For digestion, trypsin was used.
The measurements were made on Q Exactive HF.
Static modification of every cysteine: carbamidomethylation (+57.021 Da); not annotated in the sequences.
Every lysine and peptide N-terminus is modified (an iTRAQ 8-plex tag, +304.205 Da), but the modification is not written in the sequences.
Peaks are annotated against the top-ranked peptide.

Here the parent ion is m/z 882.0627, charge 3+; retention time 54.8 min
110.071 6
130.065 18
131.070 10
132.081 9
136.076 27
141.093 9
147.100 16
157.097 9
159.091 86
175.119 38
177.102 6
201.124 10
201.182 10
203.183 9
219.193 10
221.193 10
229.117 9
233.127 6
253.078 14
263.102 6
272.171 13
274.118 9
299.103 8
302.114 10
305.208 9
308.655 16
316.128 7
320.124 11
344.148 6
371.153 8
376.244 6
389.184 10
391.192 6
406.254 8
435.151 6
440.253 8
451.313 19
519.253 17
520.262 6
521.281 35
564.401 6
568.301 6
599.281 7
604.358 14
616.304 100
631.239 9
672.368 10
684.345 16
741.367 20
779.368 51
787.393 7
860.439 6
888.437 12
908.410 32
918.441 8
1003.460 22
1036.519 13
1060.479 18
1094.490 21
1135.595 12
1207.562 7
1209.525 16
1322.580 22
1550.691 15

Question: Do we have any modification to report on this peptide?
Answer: No, nothing to report.

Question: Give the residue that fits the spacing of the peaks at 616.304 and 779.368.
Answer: A residue mass of 163.063, that of tyrosine (Y), matches the observed gap of 163.064.

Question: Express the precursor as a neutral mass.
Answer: 2643.166 Da. Working: subtract the proton mass 1.00728 from the m/z, then multiply by 3.

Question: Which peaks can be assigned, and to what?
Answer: 175.119 is y1 | 391.192 is y3 | 519.253 is y5 | 616.304 is y6 | 308.655 is y6++ | 779.368 is y7 | 908.410 is y8 | 1094.490 is y9 | 1209.525 is y10 | 406.254 is b1 | 521.281 is b2 | 684.345 is b3 | 741.367 is b4 | 888.437 is b5 | 1003.460 is b6 | 1060.479 is b7 | 1207.562 is b8 | 1322.580 is b9 | 1550.691 is b11 | 599.281 is y6-NH3 | 860.439 is a5 | 201.124 is internal DL-CO | 229.117 is internal DL | 263.102 is internal FD | 274.118 is internal DW-CO | 302.114 is internal DW | 316.128 is internal WE | 320.124 is internal GFD | 435.151 is internal DGFD | 136.076 is imm(Y) | 159.091 is imm(W)

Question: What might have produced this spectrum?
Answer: TDYGFDGFDLDWEYPGATDR
Conf.: 0.99

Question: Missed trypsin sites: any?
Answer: Count: 0.

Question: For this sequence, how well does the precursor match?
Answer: Compared with the calculated m/z (882.0642), the error amounts to -1.7 ppm.

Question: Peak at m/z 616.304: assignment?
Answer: The ion y6 gives the peak at m/z 616.304; it corresponds to the last 6 residues (PGATDR), charge 1+.